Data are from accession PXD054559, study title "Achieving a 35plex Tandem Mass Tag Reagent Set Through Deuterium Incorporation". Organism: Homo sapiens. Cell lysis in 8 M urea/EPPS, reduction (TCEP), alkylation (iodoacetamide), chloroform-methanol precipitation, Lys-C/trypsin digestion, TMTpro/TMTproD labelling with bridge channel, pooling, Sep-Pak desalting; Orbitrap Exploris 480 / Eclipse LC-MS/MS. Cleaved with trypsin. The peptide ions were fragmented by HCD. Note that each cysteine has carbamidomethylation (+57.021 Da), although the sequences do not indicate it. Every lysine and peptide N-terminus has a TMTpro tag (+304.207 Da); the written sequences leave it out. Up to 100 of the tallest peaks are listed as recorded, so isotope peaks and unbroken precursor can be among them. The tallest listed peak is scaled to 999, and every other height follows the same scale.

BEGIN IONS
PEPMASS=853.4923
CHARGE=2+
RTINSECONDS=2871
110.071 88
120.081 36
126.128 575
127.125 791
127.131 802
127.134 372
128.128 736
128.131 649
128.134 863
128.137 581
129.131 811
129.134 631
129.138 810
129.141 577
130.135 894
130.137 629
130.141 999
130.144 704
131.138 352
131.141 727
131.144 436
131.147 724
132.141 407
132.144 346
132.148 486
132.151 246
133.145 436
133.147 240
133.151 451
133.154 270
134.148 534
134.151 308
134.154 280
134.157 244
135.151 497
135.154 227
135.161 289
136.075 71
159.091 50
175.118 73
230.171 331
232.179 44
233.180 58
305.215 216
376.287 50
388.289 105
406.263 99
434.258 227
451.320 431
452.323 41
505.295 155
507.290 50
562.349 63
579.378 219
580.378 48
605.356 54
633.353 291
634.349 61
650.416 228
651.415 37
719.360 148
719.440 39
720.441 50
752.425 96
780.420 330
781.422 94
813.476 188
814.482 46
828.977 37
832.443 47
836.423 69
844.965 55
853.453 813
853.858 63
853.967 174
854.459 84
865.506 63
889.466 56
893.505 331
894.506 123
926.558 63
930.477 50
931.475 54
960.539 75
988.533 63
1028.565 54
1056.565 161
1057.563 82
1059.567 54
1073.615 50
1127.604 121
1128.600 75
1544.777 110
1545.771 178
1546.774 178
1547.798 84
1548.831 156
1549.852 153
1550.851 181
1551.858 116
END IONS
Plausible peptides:
  EAQFLYAQK (99%)
Monoisotopic mass: 1704.9696 Da | Precursor mass error: +0.3 ppm | Share of listed intensity explained: 85% | Bond coverage: 8 of 8 | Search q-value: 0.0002 | Protein's organism: Homo sapiens | Order taken from the database: none
What each peak is: 120.081 is imm(F), 126.128 is reporter, 127.125 is reporter, 127.131 is reporter, 127.134 is reporter, 128.128 is reporter, 128.131 is reporter, 128.134 is reporter, 128.137 is reporter, 129.131 is reporter, 129.134 is reporter, 129.138 is reporter, 129.141 is reporter, 130.135 is reporter, 130.137 is reporter, 130.141 is reporter, 130.144 is reporter, 131.138 is reporter, 131.141 is reporter, 131.144 is reporter, 131.147 is reporter, 132.141 is reporter, 132.144 is reporter, 132.148 is reporter, 132.151 is reporter, 133.145 is reporter, 133.147 is reporter, 133.151 is reporter, 133.154 is reporter, 134.148 is reporter, 134.151 is reporter, 134.154 is reporter, 134.157 is reporter, 135.151 is reporter, 135.154 is reporter, 135.161 is reporter, 136.075 is imm(Y), 305.215 is whole tag, 406.263 is a1, 434.258 is b1, 451.320 is y1, 452.323 is y1 isotope, 505.295 is b2, 562.349 is y2-NH3, 579.378 is y2, 580.378 is y2 isotope, 605.356 is a3, 633.353 is b3, 650.416 is y3, 651.415 is y3 isotope, 752.425 is a4, 780.420 is b4, 781.422 is b4 isotope, 813.476 is y4, 814.482 is y4 isotope, 865.506 is a5, 893.505 is b5, 894.506 is b5 isotope, 926.558 is y5, 1056.565 is b6, 1057.563 is b6 isotope, 1127.604 is b7, 1128.600 is b7 isotope